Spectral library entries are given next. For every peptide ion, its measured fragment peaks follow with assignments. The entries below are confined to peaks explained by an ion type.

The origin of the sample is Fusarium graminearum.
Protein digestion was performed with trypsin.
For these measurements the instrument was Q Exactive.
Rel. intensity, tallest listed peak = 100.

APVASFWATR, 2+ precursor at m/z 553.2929
120.0813 [11] [imm. F]
141.1027 [47] [a2]
143.1184 [5] [int VA-CO]
159.0922 [7] [imm. W]
169.0977 [55] [b2]
169.1340 [45] [int PV-CO]
171.1133 [4] [int VA]
175.1196 [20] [y1]
197.1291 [25] [int PV]
250.1557 [6] [b3-H2O]
259.1405 [3] [y2-NH3]
268.1664 [26] [b3]
276.1665 [3] [y2]
330.1783 [3] [y3-NH3]
339.2032 [8] [b4]
347.2047 [8] [y3]
355.1982 [3] [int PVAS]
508.7707 [3] [y9-H2O++]
516.2559 [3] [y4-NH3]
517.7769 [12] [y9++]
533.2854 [15] [y4]
680.3520 [16] [y5]
767.3856 [48] [y6]
820.4120 [5] [y7-H2O]
830.4292 [4] [b8]
838.4227 [100] [y7]
919.4847 [3] [y8-H2O]
937.4915 [49] [y8]
1034.5524 [4] [y9]
Match probability: 99%